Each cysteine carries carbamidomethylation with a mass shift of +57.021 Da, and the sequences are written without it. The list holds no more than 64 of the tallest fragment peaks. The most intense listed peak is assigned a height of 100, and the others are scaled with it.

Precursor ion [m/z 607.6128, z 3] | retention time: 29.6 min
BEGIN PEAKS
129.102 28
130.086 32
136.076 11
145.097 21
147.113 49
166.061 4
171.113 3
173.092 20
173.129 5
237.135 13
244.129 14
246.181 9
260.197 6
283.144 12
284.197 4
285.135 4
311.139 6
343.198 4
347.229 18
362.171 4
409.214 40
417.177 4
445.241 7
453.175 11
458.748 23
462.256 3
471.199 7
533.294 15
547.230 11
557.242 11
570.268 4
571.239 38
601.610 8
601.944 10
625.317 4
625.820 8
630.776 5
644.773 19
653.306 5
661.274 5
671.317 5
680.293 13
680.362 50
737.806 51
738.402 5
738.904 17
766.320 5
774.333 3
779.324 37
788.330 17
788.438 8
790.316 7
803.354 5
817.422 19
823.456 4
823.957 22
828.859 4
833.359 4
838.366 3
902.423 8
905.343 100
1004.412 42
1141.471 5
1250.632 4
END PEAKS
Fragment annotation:
- y1+ +K, 147.113
- y2+ +V, 246.181
- y3+ +T, 347.229
- y4+ +D, 462.256
- y5+ +A, 533.294
- y6+ +F, 680.362
- y7+ +H, 817.422
- y7++, 409.214
- y8++ +V, 458.748
- b5+, 547.230
- b6+ +N, 661.274
- b7+ +E, 790.316
- b8+ +D, 905.343
- b8++, 453.175
- b9+ +V, 1004.412
- b10+ +H, 1141.471
- b10++, 571.239
- b11++ +F, 644.773
- b12++ +A, 680.293
- b13++ +D, 737.806
- b14++ +T, 788.330
- y1-H2O+, 129.102
- y1-NH3+, 130.086
- b14-H2O++, 779.324
- b15-H2O++, 828.859
- parent-H2O+++, 601.610
- parent-NH3+++, 601.944
- internal VH, 237.135
- internal HF, 285.135
- internal HFAD, 471.199
Best match: MSRGDNEDVHFADTVK
Assignment confidence: 99%
Mass error: +0.4 ppm
Backbone bonds with an ion: 11 of 15
Protein: Fumarate reductase flavoprotein subunit (frdA, A0AA86AJI6)
Location: 60-75
Species: Sulfurospirillum multivorans
Measured neutral mass: 1819.817 Da
Order not fixed by the main ion series: M1-D5

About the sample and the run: Species in the dataset: Sulfurospirillum multivorans and Sulfurospirillum cavolei NBRC 109482. The protease used was trypsin. Acquisition: HCD on Orbitrap Fusion.